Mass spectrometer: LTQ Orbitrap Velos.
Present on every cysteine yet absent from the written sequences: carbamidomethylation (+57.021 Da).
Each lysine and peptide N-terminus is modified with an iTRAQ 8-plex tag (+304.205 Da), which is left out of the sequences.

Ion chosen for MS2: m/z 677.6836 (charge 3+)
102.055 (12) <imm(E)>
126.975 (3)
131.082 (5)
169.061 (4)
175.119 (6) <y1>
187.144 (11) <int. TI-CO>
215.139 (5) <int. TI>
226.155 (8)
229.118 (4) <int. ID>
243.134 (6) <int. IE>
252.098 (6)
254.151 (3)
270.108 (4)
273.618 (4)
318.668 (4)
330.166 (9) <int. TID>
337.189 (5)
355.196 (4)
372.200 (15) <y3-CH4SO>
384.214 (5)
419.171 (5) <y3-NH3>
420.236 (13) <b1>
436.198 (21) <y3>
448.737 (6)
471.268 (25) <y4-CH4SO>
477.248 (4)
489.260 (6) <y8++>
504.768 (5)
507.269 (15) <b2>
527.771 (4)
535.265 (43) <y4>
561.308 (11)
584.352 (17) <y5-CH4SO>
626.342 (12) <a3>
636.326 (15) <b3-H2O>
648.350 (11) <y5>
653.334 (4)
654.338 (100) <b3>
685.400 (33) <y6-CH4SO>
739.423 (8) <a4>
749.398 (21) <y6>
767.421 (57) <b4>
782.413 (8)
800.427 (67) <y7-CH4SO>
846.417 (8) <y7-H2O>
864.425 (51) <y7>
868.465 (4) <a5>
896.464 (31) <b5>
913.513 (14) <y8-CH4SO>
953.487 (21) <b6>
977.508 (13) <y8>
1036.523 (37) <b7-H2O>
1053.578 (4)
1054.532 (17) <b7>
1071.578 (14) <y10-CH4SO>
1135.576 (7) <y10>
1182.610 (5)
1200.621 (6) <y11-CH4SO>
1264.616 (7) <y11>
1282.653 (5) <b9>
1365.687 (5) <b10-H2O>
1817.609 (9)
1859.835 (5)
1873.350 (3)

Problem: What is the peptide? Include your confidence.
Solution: DSFIEGTIDTLVNM[Oxidation]R - almost certain